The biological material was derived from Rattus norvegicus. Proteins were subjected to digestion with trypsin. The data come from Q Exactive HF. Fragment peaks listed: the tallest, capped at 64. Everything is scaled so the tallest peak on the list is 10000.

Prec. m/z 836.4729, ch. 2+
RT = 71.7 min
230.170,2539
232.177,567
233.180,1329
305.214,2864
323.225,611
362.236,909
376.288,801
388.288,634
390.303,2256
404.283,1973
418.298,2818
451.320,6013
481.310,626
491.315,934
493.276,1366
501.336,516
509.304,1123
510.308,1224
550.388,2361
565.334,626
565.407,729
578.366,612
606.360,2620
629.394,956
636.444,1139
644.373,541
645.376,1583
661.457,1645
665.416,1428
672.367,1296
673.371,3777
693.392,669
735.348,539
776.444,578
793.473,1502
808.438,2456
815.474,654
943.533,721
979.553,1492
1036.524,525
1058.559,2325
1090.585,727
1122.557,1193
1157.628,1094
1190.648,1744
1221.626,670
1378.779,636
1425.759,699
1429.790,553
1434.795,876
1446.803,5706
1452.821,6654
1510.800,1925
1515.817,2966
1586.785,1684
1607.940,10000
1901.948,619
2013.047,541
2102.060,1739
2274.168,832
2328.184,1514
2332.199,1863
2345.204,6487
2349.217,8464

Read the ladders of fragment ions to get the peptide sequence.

With m/z 836.4729 and charge 2+, the precursor has a neutral mass of 1670.931 Da.

y series, C-terminal end first, starting from the mass of water plus a proton (19.018):
y1 451.320: +432.302 = K(+304.21)
y2 550.388: +99.068 = V
y3 665.416: +115.028 = D
y4 793.473: +128.057 = Q
y5 979.553: +186.080 = W
Delta (MH+ - last y): 692.39 = unidentified residues

b ions read from the N-terminal end; the starting point is a proton (1.007):
b1 418.298: +417.291 = L/I with the terminal +304.21
b2 565.334: +147.036 = M(+15.99)
b3 693.392: +128.058 = Q
b ion 1122.557: +429.165 = unidentified residues
b ion 1221.626: +99.069 = V
From the end of the b ladder to the whole peptide (MH+, less water): 432.30 = K(+304.21)

This spectrum was matched to (+304.21)-IM(+15.99)QWQDVK(+304.21), which has a computed mass of 1670.931 Da. The masses do not tell L from I, so that choice is not read from the ladders.

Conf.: very strong, 99%
Interpreted peaks: 305.214 [intact tag], 390.303 [a1], 418.298 [b1], 451.320 [y1], 501.336 [b2-CH4SO], 550.388 [y2], 565.334 [b2], 629.394 [b3-CH4SO], 665.416 [y3], 693.392 [b3], 776.444 [y4-NH3], 793.473 [y4], 815.474 [b4-CH4SO], 943.533 [b5-CH4SO], 979.553 [y5], 1058.559 [b6-CH4SO], 1090.585 [y6-NH3], 1122.557 [b6], 1157.628 [b7-CH4SO], 1190.648 [y7-CH4SO], 1221.626 [b7]